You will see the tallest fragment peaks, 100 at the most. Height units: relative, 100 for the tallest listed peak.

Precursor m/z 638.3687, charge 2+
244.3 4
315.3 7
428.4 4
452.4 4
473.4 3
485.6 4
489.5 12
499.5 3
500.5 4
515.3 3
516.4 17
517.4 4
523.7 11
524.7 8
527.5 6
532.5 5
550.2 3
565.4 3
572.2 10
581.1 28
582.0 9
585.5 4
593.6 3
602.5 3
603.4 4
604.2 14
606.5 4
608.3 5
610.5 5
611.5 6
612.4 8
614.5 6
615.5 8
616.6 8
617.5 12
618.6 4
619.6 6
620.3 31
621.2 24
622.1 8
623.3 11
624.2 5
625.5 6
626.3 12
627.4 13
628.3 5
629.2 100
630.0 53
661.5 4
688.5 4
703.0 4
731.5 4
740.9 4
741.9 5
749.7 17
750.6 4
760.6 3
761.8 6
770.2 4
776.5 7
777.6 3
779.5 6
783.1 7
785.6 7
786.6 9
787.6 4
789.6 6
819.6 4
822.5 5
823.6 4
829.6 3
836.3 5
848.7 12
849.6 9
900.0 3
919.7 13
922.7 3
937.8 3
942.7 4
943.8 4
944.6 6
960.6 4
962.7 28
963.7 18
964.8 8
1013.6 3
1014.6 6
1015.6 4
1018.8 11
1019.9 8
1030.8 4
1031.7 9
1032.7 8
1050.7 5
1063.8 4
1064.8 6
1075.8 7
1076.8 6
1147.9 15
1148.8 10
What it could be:
  KEVAVLFVNEK (0.98)
Chemical formula: C59H98N14O17
Theoretical neutral mass: 1274.7234 Da
Mass error: -0.5 ppm
Matched intensity: 24%
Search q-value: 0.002
Organism: Selaginella moellendorffii
Precursor neutral mass: 1274.723 Da
Termini: one end was not made by the enzyme
Order not shown by the fragments: L6-F7, V8-K11
Annotated peaks: 489.5: y(4), 749.7: y(6), 848.7: y(7), 919.7: y(8), 1018.8: y(9), 1147.9: y(10), 428.4: b(4), 527.5: b(5), 629.2: parent-H2O++, 750.6: y(6) isotope, 1019.9: y(9) isotope, 1148.8: y(10) isotope

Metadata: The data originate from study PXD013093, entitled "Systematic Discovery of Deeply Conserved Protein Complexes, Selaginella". The sample was prepared from Selaginella moellendorffii. Sample conditions: run type: fraction series; material: green tissue; extract: native protein extract, size exclusion chromatography; fraction: SEC fraction 30. Protease for the digest: trypsin. Instrument for these spectra: Orbitrap Fusion Lumos. The fragment scans are low resolution (about ±0.5 m/z).